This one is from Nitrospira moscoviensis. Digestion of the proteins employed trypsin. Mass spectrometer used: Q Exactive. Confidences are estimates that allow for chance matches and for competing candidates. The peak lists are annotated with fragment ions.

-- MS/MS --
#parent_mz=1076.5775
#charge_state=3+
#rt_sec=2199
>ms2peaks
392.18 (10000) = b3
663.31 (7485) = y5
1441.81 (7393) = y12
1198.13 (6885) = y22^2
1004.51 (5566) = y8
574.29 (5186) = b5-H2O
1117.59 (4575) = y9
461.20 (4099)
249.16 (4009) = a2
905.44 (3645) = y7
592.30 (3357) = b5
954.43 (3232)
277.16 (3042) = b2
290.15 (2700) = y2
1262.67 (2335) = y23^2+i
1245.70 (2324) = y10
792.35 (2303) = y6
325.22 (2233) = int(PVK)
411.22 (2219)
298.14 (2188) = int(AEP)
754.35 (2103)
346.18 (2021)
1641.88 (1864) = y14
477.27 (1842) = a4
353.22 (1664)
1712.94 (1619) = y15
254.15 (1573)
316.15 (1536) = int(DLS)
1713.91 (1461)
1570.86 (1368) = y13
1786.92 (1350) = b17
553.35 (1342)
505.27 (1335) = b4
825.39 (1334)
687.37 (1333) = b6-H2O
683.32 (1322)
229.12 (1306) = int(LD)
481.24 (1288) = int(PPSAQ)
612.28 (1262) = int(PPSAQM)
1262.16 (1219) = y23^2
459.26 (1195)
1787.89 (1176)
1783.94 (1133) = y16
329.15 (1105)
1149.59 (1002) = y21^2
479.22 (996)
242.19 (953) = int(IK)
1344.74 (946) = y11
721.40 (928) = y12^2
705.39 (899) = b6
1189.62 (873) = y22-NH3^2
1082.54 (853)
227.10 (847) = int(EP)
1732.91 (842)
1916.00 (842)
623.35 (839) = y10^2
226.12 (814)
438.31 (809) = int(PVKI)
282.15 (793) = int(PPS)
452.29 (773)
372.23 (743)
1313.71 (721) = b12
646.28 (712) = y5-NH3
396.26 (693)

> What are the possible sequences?
YLDLSIKPPSAQMAAAEPVKIVIEPFEDR (confident)

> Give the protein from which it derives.
Lipoprotein (NITMOv2_0584, A0A0K2G7W4), residues 29 to 57.

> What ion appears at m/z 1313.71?
The peak at m/z 1313.71 belongs to b12, i.e. the first 12 residues (YLDLSIKPPSAQ), charge 1+.